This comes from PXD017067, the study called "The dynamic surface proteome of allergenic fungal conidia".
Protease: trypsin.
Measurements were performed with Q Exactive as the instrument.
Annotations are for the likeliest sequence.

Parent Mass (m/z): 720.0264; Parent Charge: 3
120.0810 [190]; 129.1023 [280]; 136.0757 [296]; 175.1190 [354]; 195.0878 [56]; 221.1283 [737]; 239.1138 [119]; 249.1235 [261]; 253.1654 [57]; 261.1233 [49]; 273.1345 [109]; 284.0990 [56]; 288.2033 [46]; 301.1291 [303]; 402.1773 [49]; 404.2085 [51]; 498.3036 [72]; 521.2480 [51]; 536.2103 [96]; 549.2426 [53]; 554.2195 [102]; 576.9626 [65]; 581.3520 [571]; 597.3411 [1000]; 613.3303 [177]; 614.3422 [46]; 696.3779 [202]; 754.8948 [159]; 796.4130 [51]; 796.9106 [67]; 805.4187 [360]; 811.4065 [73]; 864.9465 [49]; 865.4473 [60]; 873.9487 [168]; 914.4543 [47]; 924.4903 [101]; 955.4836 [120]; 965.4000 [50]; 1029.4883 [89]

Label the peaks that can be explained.
120.0810 is imm. F | 136.0757 is imm. Y | 175.1190 is y1 | 195.0878 is int. GH | 221.1283 is a2 | 239.1138 is int. HT | 249.1235 is b2 | 273.1345 is int. YH-CO | 288.2033 is y2 | 301.1291 is int. YH | 402.1773 is int. YHT | 498.3036 is int. DIRI | 521.2480 is a4 | 549.2426 is b4 | 581.3520 is y5 | 597.3411 is y10++ | 696.3779 is y6 | 754.8948 is y13++ | 796.4130 is y14-H2O++ | 796.9106 is y14-NH3++ | 805.4187 is y14++ | 811.4065 is y7 | 864.9465 is y15-H2O++ | 865.4473 is y15-H2O++ M+1 | 873.9487 is y15++ | 924.4903 is y8 | 955.4836 is y16++ | 965.4000 is b8

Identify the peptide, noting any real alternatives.
- TFYHTAEDIRIDDGHVLR [high, 99%]

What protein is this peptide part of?
Cyanovirin-N domain-containing protein (AA0117_g3940, A0A4Q4NM24, Alternaria alternata), residues 2 to 19.

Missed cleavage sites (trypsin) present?
1 in total, after R10.